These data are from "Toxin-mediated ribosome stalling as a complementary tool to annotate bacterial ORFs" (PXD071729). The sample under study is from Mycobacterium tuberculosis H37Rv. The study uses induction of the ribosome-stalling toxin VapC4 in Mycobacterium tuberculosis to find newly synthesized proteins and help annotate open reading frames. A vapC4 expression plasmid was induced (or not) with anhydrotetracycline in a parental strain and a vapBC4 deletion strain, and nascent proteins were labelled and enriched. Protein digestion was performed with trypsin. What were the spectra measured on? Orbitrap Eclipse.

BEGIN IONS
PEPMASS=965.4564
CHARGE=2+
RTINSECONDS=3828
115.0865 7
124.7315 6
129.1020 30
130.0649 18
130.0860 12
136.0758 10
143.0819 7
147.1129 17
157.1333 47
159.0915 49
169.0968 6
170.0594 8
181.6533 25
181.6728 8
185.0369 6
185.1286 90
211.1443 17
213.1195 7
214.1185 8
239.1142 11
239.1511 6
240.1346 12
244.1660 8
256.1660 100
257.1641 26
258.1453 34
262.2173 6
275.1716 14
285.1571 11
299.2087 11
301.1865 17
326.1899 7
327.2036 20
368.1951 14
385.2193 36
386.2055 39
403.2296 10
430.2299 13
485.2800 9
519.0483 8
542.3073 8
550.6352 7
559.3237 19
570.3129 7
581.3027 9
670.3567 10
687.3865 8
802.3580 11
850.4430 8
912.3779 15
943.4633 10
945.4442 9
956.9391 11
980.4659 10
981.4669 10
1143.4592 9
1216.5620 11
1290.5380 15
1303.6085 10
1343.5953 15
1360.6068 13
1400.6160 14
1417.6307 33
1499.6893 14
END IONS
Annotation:
| m/z | ion |
|---|---|
| 147.1129 | y1 +K |
| 275.1716 | y2 +Q |
| 403.2296 | y3 +Q |
| 559.3237 | y5 +GV |
| 687.3865 | y6 +Q |
| 850.4430 | y7 +Y |
| 1216.5620 | y11 |
| 1303.6085 | y12 +S |
| 1360.6068 | y13 +G |
| 1417.6307 | y14 +G |
| 802.3580 | y15^2 +W |
| 185.1286 | b2 +LA |
| 256.1660 | b3 +A |
| 327.2036 | b4 +A |
| 570.3129 | b6 +WG |
| 129.1020 | y1-H2O |
| 130.0860 | y1-NH3 |
| 258.1453 | y2-NH3 |
| 385.2193 | y3-H2O |
| 386.2055 | y3-NH3 |
| 485.2800 | y4-NH3 |
| 670.3567 | y6-NH3 |
| 1343.5953 | y13-NH3 |
| 1400.6160 | y14-NH3 |
| 157.1333 | a2 |
| 299.2087 | a4 |
| 542.3073 | a6 |
| 956.9391 | prec-NH3^2 |
| 115.0865 | int. AA-CO |
| 143.0819 | int. AA |
| 214.1185 | int. AAA |
| 285.1571 | int. QGV |
| 136.0758 | immonium Y |
| 159.0915 | immonium W |
Call: LAAAWGGSGSEAYQGVQQK plus a sodium ion in place of a proton (+21.982 Da), site not determined, probable
Protein: 6 kDa early secretory antigenic target (esxA, P9WNK7) | Position in protein: 39-57